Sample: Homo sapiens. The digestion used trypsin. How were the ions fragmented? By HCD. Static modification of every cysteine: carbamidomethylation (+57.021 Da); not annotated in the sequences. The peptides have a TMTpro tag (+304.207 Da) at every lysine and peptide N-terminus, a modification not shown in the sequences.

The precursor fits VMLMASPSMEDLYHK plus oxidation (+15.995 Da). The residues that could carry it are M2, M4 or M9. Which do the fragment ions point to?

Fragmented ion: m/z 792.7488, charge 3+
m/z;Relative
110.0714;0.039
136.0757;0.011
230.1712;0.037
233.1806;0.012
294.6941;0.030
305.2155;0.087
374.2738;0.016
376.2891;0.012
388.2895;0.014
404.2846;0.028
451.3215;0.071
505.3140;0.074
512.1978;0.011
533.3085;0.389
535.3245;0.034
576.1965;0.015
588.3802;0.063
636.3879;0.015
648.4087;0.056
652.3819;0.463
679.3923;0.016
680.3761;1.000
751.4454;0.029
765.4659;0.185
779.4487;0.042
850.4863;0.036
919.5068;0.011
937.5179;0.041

Assigned site M9: VMLMASPSM(+15.99)EDLYHK. Localization to M9 is in line with b4 at 779.4487, b5 at 850.4863 and b6 at 937.5179; localization to M4 is not. M9, not M2, is consistent with b3 at 648.4087, b4 at 779.4487 and b6 at 937.5179.

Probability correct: 0.99
Peak assignments: y1 +K at 451.3215; y2 +H at 588.3802; y2++ at 294.6941; y3 +Y at 751.4454; b1 +V at 404.2846; b2 +M at 535.3245; b3 +L at 648.4087; b4 +M at 779.4487; b5 +A at 850.4863; b6 +S at 937.5179; b6-H2O at 919.5068; a1 at 376.2891; immonium H at 110.0714; immonium Y at 136.0757; intact tag at 305.2155